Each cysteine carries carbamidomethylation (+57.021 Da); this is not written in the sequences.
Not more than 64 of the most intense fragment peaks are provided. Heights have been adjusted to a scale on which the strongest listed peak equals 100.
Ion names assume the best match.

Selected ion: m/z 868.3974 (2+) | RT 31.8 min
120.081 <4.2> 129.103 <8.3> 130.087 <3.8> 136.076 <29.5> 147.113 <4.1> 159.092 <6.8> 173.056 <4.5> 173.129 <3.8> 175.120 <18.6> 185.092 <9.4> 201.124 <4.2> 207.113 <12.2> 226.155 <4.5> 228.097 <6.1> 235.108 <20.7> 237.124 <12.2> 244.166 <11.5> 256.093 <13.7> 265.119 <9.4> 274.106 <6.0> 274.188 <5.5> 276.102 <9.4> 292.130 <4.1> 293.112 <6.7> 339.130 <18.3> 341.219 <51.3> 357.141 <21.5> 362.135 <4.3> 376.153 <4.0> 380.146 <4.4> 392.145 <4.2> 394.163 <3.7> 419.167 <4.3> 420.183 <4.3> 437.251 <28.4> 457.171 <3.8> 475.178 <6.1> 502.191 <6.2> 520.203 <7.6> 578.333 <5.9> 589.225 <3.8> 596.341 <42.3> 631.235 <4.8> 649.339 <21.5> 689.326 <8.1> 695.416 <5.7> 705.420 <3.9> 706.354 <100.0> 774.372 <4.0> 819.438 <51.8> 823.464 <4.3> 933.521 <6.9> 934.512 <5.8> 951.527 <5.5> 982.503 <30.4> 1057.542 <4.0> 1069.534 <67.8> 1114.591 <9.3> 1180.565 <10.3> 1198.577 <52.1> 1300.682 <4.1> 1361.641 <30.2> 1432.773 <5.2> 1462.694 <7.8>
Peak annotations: y1 = 175.12; y2 = 274.19; y3 = 437.25; y5 = 649.34; y6 = 706.35; y7 = 819.44; y8 = 982.50; y9 = 1069.53; y10 = 1198.58; y11 = 1361.64; y12 = 1462.69; b2 = 173.06; b3 = 274.11; y6-NH3 = 689.33; y10-H2O = 1180.57; b3-H2O = 256.09; b4-H2O = 357.14; b5-H2O = 520.20; int(TY-CO) = 237.12; int(TY) = 265.12; int(YE) = 293.11; int(YES-H2O) = 362.14; int(PDY) = 376.15; int(YES) = 380.15; int(TYE) = 394.16; imm Y = 136.08
Candidate: DGTTYESYLGPDYVR (99%)
Mods: none | Precursor error: +3.8 ppm | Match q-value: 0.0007 | Neutral mass: 1734.780 Da | Termini: one end was not made by the enzyme | Order taken from the database: D1-G2, P11-D12

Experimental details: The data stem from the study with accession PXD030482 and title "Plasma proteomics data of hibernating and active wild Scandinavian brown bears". The sample comes from Ursus arctos arctos. Experimental condition: material: blood plasma (EDTA); extract: 50K MWCO filter permeate. The proteins underwent trypsin digestion. Note that the data were acquired on Q Exactive HF with HCD fragmentation.